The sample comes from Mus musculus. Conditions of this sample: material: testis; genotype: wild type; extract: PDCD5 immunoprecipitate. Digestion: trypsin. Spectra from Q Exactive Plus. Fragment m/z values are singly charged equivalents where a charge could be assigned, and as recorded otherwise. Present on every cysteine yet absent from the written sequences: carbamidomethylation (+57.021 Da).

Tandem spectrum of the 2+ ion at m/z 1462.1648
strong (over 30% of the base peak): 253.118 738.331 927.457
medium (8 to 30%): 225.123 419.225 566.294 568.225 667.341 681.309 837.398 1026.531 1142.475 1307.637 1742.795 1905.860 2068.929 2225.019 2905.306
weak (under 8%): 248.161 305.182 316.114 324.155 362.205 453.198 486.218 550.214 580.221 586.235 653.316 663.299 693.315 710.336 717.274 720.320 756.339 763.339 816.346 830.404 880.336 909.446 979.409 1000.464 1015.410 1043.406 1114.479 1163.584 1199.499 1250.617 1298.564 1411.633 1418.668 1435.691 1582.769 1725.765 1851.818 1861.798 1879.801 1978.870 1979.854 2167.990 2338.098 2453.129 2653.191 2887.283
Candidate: unassigned
Neutral mass: 2922.315 Da